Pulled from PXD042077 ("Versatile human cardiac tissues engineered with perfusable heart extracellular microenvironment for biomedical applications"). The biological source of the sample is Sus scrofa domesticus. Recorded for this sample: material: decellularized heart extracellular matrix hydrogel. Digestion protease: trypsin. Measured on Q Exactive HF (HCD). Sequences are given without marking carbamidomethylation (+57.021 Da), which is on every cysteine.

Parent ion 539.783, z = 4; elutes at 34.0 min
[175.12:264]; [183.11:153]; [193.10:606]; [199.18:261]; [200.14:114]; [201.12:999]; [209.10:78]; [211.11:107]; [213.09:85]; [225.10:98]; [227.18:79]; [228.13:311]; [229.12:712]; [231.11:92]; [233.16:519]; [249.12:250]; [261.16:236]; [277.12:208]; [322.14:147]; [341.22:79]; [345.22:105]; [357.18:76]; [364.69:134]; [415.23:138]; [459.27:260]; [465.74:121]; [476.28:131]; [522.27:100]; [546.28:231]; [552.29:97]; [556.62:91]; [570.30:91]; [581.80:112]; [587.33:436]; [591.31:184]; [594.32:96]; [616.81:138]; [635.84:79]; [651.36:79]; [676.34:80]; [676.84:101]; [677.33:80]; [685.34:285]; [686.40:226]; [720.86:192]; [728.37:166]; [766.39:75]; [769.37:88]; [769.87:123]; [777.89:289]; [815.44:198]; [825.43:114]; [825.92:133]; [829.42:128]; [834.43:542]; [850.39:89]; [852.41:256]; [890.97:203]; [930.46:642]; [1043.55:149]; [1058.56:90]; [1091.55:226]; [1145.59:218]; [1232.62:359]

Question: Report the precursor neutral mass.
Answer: 2155.103 Da. Working: subtract the proton mass 1.00728 from the m/z, then multiply by 4.

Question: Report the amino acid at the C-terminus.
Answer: Arginine, written R.

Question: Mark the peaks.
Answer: y(1) = 175.12, y(3) = 345.22, y(4) = 459.27, y(5) = 587.33, y(6) = 686.40, y(7) = 815.44, y(8) = 930.46, y(8)^2+ = 465.74, y(9) = 1058.56, y(10) = 1145.59, y(11) = 1232.62, y(11)^2+ = 616.81, y(12)^2+ = 685.34, y(13)^2+ = 720.86, y(14)^2+ = 777.89, y(15)^2+ = 834.43, y(15)^3+ = 556.62, y(16)^2+ = 890.97, y(16)^3+ = 594.32, b(2) = 229.12, y(5)-NH3 = 570.30, y(12)-H2O^2+ = 676.34, y(14)-NH3^2+ = 769.37, y(15)-H2O^2+ = 825.43, y(15)-NH3^2+ = 825.92, b(2)-H2O = 211.11, a(2) = 201.12, internal LL-CO = 199.18, internal LN-CO = 200.14, internal AH = 209.10, internal HS = 225.10, internal LL = 227.18, internal LN = 228.13, internal FL-CO = 233.16, internal EF-CO = 249.12, internal FL = 261.16, internal EF = 277.12, internal LLN = 341.22, internal EVQ = 357.18, y(12)-H2O^2+ iso1 = 676.84, y(14)-NH3^2+ iso1 = 769.87

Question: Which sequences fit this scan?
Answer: VEFLLNAHSSKDEVQNAVR
Confidence: 99%

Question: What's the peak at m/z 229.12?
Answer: It is b(2) at m/z 229.12: the first 2 residues (VE), charge 1+.

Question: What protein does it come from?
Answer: Collagen alpha-3(VI) chain (COL6A3, A0A8D0XST9), residues 1281 to 1299; the same sequence is also encoded elsewhere (other genes: 97).

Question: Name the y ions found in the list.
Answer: y1, y3, y4, y5, y6, y7, y8, y9, y10, y11, y12, y13, y14, y15 and y16.

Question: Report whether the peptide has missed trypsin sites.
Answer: Missed after K11; count 1.